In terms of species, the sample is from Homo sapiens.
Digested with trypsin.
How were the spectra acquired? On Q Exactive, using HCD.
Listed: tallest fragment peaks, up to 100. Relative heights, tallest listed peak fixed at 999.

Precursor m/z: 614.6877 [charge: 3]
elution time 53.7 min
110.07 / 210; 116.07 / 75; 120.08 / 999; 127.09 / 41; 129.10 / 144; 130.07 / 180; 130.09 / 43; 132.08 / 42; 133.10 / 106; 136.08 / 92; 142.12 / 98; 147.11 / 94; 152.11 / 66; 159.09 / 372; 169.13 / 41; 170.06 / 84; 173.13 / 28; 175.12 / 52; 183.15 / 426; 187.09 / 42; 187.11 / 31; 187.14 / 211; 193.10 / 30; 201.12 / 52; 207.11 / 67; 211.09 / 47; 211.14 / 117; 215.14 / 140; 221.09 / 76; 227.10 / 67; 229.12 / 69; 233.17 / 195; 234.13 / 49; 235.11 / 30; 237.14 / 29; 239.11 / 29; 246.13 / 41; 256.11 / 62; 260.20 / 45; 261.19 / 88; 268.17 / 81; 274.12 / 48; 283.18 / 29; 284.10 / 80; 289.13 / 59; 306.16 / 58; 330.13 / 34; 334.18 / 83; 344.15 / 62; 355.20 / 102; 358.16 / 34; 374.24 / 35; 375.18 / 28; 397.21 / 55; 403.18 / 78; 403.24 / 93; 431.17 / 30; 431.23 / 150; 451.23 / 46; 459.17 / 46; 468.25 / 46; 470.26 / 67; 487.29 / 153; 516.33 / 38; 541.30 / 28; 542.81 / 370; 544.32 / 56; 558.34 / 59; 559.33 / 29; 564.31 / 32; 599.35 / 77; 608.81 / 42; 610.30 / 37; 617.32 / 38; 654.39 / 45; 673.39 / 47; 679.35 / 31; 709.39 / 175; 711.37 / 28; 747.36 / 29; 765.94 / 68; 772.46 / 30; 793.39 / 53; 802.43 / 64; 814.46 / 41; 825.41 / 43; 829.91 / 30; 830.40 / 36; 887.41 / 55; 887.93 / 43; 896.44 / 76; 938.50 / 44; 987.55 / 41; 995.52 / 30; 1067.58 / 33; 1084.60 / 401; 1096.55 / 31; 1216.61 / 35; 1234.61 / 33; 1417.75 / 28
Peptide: LTPIGYIPK(+57.02)EDALNLK, 0.90
Mods: carbamidomethylation on K9; Theoretical neutral mass: 1841.0299 Da; Error: +6.2 ppm; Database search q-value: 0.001; Stretches of unproven order: L1-T2, G5-Y6, D11-L13
Annotation: {"y1-H2O": 129.10, "y1-NH3": 130.09, "immonium Y": 136.08, "y1": 147.11, "a2": 187.14, "b2": 215.14, "y2": 260.20, "internal-PIG": 268.17, "internal-IGY": 334.18, "y3": 374.24, "internal-PIGY": 431.23, "y9(2+)": 542.81, "internal-PIGYI": 544.32, "y10(2+)": 599.35, "y6": 673.39, "y12(2+)": 709.39, "internal-PK(+57.02)EDAL": 711.37, "y13(2+)": 765.94, "y7": 802.43, "y14(2+)": 814.46, "y8": 987.55, "y9-NH3": 1067.58, "y9": 1084.60}